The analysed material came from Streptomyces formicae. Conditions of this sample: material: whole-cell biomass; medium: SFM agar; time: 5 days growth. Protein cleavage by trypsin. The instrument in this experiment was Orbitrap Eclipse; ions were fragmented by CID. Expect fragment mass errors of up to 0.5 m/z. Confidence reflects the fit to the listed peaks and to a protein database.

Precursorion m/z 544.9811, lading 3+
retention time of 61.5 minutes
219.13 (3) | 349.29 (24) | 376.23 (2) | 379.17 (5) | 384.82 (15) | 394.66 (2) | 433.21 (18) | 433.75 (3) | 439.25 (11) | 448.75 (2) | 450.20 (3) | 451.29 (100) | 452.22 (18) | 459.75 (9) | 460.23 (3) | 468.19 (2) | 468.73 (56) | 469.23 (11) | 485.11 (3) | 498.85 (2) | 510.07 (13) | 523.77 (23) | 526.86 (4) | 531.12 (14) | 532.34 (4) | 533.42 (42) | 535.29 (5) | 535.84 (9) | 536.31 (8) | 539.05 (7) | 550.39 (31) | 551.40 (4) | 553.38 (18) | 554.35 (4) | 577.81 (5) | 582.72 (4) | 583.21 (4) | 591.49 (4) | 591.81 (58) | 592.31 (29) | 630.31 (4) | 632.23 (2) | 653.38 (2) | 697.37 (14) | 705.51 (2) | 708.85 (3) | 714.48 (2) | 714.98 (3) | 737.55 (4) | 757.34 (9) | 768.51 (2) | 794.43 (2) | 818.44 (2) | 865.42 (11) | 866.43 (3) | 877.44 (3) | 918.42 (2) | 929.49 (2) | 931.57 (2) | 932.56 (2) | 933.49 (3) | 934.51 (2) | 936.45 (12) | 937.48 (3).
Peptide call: [+304.2071]-FTPSGAAM[+15.9949]VK[+304.2071] (confidence 0.99)
Precursor mass error: +0.8 ppm; Matched intensity: 64%; Backbone bonds with an ion: 7 of 9; Source protein: Single-stranded DNA-binding protein (KY5_2580, A0A291Q7S6); Position in protein: 22-31; Protein's organism: Streptomyces formicae; Observed mass: 1631.921 Da
Annotation: 451.29 y_1, 550.39 y_2, 697.37 y_3, 349.29 y_3²⁺, 768.51 y_4, 384.82 y_4²⁺, 448.75 y_6²⁺, 553.38 b_2, 794.43 b_5, 865.42 b_6, 936.45 b_7, 468.73 b_7²⁺, 535.29 b_2-H2O, 918.42 b_7-H2O, 459.75 b_7-H2O²⁺, 533.42 b_8-H2O²⁺, 433.21 b_6²⁺ or y_1-H2O, 591.81 b_9²⁺ or y_9²⁺, 551.40 y_2 isotope, 554.35 b_2 isotope, 866.43 b_6 isotope, 937.48 b_7 isotope